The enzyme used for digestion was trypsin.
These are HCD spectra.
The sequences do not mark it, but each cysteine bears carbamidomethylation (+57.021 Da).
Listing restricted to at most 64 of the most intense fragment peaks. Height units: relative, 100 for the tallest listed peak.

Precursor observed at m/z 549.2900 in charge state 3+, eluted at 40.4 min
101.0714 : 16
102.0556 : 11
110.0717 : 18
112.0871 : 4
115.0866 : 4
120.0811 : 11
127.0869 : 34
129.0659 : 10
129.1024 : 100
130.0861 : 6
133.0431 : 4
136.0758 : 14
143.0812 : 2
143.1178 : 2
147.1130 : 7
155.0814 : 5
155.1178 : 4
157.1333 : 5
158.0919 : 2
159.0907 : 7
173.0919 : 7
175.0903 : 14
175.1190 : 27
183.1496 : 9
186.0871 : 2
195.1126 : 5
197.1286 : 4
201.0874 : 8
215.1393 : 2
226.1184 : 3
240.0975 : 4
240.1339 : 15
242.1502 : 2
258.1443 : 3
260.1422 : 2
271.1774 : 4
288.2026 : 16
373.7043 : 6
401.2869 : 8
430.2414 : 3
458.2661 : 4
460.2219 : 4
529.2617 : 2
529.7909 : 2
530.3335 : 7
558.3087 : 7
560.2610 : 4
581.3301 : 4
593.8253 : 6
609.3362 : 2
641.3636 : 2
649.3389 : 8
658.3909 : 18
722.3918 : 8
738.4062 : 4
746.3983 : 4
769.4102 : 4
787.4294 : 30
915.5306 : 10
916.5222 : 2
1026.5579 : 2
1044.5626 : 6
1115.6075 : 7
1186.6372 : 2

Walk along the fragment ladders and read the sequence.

With a charge of 3+, the precursor at m/z 549.2900 amounts to 1644.848 Da as a neutral molecule.

y series read C-terminus first; origin at water plus a proton (19.018):
y1 175.1190: +156.1012 = R
y2 288.2026: +113.0836 = L/I
y3 401.2869: +113.0843 = L/I
y4 530.3335: +129.0466 = E
y5 658.3909: +128.0574 = Q
y6 787.4294: +129.0385 = E
y7 915.5306: +128.1012 = K
y8 1044.5626: +129.0320 = E
y9 1115.6075: +71.0449 = A
y10 1186.6372: +71.0297 = A
From the last y ion to the whole peptide (MH+): 459.22 = an unassigned stretch

Sequence with mass gaps: [gap 459.22]AAEKEQELLR. I and L are not distinguished.

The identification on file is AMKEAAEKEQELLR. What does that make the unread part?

The gap of 459.22 is AMKE, calculated 459.215.
Peptide mass: 1644.851 Da (calculated).

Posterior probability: 0.99
What each peak is: 101.0714: immonium Q, 102.0556: immonium E, 112.0871: immonium R-NH3, 158.0919: y(1)-NH3, 175.0903: a(2), 175.1190: y(1), 271.1774: y(2)-NH3, 288.2026: y(2), 401.2869: y(3), 458.2661: y(7)^2, 460.2219: b(4), 530.3335: y(4), 558.3087: y(9)^2, 593.8253: y(10)^2, 641.3636: y(5)-NH3, 649.3389: y(11)-H2O^2, 658.3909: y(5), 722.3918: y(12)^2, 769.4102: y(6)-H2O, 787.4294: y(6), 915.5306: y(7), 1026.5579: y(8)-H2O, 1044.5626: y(8), 1115.6075: y(9), 1186.6372: y(10)